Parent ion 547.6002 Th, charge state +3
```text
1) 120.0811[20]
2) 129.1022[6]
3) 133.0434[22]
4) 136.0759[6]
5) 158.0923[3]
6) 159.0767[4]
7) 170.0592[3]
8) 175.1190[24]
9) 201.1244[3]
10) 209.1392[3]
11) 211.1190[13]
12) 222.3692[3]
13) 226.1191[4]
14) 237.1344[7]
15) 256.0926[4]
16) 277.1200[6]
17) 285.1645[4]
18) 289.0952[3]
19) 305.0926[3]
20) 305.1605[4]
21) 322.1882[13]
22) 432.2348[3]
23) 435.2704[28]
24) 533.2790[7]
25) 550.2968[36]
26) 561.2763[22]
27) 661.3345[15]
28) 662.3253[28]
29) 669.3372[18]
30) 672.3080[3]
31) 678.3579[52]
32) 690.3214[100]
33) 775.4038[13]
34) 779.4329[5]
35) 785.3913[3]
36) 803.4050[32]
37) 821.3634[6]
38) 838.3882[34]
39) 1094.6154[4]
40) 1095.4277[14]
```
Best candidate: [+57.0215]-ARFEELC[+57.0215]QDLFR
Conf.: 75%
Also possible: none of these - 25%
Labelled peaks: imm. F at 120.08, imm. C(cam) at 133.04, y_1-NH3 at 158.09, y_1 at 175.12, int. FE at 277.12, b_2 at 285.16, int. C[+57.0215]Q at 289.10, y_2-NH3 at 305.16, y_2 at 322.19, b_3 at 432.23, y_3 at 435.27, y_4-NH3 at 533.28, y_4 at 550.30, b_4 at 561.28, y_5-NH3 at 661.33, a_5 at 662.33, b_5-H2O at 672.31, y_5 at 678.36, b_5 at 690.32, b_6-H2O at 785.39, b_6 at 803.41, y_6-NH3 at 821.36, y_6 at 838.39

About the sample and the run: Sample species: Verticillium dahliae JR2. The sample: strain: JR2; material: mycelium; medium: potato dextrose medium; time: 72 h growth; extract: GFP-Trap affinity pull-down. The enzyme used for digestion was trypsin. The mass spectrometer used for acquisition was Q Exactive HF. Processing: isotope clusters collapsed and converted to charge 1; other peaks left as measured.